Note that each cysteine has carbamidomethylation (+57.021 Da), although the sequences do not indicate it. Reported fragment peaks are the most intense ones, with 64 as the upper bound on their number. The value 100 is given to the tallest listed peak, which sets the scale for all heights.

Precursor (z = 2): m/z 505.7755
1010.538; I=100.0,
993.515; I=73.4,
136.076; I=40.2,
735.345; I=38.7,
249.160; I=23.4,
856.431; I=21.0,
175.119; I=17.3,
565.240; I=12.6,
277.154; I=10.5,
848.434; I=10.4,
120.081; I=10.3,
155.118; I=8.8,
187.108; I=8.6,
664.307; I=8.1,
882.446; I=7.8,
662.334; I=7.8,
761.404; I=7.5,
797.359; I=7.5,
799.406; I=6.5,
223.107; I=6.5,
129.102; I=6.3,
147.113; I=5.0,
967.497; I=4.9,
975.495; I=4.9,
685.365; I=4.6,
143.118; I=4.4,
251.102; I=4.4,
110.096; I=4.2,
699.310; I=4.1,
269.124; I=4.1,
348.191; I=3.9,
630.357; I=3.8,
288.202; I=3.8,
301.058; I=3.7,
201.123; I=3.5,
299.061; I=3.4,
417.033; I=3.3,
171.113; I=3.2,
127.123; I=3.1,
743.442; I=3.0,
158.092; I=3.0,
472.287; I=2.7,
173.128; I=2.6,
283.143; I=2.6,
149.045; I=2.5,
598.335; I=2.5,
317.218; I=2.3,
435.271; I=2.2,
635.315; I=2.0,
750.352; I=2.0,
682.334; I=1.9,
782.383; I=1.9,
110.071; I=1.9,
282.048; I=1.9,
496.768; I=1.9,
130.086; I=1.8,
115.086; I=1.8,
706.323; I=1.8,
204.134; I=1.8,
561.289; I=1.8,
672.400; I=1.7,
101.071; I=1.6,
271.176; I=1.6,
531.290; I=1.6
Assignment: (+26.02)-KGNSYFIR
Assignment confidence: low
Next best: (+26.02)-KGNSYFLR (low)
These differ only by I and L, which have the same mass.
Fragment annotation, assuming the first:
y1	175.119
y2	288.202
y3	435.271
y4	598.335
y5	685.365
y6	799.406
y7	856.431
b1	155.118
y1-NH3	158.092
y2-NH3	271.176
y6-NH3	782.383
b6-NH3	706.323
a1	127.123
precursor-H2O 2+	496.768
precursor	1010.538
immonium F	120.081
immonium Y	136.076

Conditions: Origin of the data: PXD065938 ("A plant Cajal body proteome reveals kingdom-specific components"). The sample was obtained from Nicotiana benthamiana. Experimental condition: material: leaf nuclear fractions and isolated Cajal bodies; extract: fluorescence-activated sorted nuclei and particles, crosslink reversed; method: label-free, Orbitrap Exploris 480, top20 HCD; pooled peak list. Enzyme: trypsin. Processing: isotope clusters collapsed and converted to charge 1; other peaks left as measured.